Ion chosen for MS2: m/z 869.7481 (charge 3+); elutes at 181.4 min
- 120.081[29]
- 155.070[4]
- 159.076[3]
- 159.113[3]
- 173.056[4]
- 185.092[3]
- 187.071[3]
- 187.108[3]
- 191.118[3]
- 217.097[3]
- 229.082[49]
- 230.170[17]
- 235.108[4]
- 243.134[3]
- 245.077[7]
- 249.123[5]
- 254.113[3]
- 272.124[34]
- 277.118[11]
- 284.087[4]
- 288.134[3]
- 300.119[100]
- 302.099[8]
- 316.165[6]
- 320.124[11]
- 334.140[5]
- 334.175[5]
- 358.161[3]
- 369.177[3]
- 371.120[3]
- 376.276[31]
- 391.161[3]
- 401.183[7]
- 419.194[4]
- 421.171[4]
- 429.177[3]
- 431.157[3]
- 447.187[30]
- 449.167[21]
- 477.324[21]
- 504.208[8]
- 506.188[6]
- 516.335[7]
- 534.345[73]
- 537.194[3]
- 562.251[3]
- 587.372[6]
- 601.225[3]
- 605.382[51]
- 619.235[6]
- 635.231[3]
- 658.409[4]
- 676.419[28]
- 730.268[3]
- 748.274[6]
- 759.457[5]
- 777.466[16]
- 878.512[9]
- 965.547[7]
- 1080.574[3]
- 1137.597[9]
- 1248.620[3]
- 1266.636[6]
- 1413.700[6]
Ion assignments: 376.276 -> y(1)+ +K[+229.1629] | 477.324 -> y(2)+ +T | 534.345 -> y(3)+ +G | 605.382 -> y(4)+ +A | 676.419 -> y(5)+ +A | 777.466 -> y(6)+ +T | 878.512 -> y(7)+ +T | 965.547 -> y(8)+ +S | 1080.574 -> y(9)+ +D | 1137.597 -> y(10)+ +G | 1266.636 -> y(11)+ +E | 1413.700 -> y(12)+ +F | 229.082 -> b(2)+ +[+42.0106]-AD | 300.119 -> b(3)+ +A | 447.187 -> b(4)+ +F | 504.208 -> b(5)+ +G | 619.235 -> b(6)+ +D | 748.274 -> b(7)+ +E | 516.335 -> y(3)-H2O+ | 587.372 -> y(4)-H2O+ | 658.409 -> y(5)-H2O+ | 759.457 -> y(6)-H2O+ | 1248.620 -> y(11)-H2O+ | 429.177 -> b(4)-H2O+ | 601.225 -> b(6)-H2O+ | 730.268 -> b(7)-H2O+ | 272.124 -> a(3)+ | 419.194 -> a(4)+ | 159.076 -> int(GT) | 159.113 -> int(SV-CO) | 173.056 -> int(GD) | 187.071 -> int(DA) | 187.108 -> int(SV) | 217.097 -> int(FS-H2O) | 235.108 -> int(FS) | 243.134 -> int(EL) | 245.077 -> int(DE) | 249.123 -> int(FE-CO) | 277.118 -> int(FE) | 284.087 -> int(GDE-H2O) | 302.099 -> int(GDE) | 316.165 -> int(FSV-H2O) | 320.124 -> int(FGD) | 334.140 -> int(DAF) | 334.175 -> int(FSV) | 358.161 -> int(DEL) | 391.161 -> int(DAFG) | 449.167 -> int(FGDE) | 120.081 -> immonium F | 230.170 -> cleaved tag
Interpretation: [+42.0106]-ADAFGDELFSVFEGDSTTAAGTK[+229.1629] 99%
Modified residues: acetylation on the N-terminus and a TMT 6/10/11-plex tag on K23; Monoisotopic mass: 2606.2227 Da; Precursor error: -0.1 ppm; Explained intensity: 93%; Cleavages seen: 18 of 22; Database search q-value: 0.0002; Protein match: Exosome RNA helicase MTR4 (MTREX, P42285); Location: 2-24; Organism: Homo sapiens; Neutral mass: 2606.222 Da; Order taken from the database: A1-D2, L8-V11

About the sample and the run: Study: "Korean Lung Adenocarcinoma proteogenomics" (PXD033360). The sample is from Homo sapiens. Sample details: material: lung tissue; clinical group: never-smoker lung adenocarcinoma without EGFR or ALK alteration; extract: tryptic peptides, high-pH reversed-phase fraction, global proteome; fraction: 19. The proteins were cleaved with trypsin. Spectra were acquired by HCD fragmentation; the instrument was Q Exactive.